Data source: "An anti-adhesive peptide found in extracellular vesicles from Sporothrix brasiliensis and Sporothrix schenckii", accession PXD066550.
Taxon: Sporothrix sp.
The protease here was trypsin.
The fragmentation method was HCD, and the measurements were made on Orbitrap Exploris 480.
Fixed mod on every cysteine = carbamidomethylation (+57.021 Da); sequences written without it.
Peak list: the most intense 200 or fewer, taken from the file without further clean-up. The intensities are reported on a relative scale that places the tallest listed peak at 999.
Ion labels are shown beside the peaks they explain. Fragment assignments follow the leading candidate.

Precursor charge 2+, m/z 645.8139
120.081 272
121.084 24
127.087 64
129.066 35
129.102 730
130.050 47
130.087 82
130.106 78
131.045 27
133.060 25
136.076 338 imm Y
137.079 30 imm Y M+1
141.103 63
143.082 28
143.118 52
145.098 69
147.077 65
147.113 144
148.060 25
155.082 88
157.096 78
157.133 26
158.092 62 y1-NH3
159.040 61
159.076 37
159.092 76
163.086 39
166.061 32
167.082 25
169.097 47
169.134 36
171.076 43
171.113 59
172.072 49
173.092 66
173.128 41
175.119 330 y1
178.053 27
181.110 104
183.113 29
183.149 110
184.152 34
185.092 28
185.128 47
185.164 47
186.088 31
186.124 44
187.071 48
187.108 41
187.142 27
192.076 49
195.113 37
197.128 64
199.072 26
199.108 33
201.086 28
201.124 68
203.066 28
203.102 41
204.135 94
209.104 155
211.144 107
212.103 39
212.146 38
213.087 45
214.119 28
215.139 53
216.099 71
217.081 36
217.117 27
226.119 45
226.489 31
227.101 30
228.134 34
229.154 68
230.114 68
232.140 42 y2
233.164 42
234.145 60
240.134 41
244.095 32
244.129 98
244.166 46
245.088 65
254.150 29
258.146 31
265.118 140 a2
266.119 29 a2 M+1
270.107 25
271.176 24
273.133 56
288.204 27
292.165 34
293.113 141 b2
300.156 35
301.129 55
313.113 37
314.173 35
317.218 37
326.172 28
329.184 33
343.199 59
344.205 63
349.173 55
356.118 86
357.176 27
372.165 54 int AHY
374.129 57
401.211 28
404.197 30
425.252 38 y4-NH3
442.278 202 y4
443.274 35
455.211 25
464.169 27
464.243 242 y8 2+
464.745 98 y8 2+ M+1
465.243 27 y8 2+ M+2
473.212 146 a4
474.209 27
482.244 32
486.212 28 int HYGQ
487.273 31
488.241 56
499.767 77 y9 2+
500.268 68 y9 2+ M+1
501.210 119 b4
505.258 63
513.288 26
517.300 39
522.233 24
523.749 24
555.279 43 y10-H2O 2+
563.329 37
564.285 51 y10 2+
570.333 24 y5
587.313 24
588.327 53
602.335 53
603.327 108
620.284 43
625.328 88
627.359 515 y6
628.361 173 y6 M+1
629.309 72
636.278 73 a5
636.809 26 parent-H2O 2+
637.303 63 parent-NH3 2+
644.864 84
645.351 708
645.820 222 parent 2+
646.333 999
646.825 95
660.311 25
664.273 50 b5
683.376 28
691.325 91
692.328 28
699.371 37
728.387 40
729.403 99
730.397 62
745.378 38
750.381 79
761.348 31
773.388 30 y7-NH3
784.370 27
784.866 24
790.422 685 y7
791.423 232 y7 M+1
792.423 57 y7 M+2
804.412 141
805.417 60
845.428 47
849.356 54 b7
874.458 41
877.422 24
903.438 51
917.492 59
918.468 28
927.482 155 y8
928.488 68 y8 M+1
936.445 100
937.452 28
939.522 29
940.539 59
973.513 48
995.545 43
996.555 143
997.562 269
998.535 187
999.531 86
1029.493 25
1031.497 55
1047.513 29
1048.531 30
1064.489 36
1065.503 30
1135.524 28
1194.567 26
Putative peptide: YEAHYGQPLGR
Probability: 99%
Not ruled out: none in contention
Calculated mass: 1289.6153 Da; Cleavages seen: 9 of 10; Precursor neutral mass: 1289.613 Da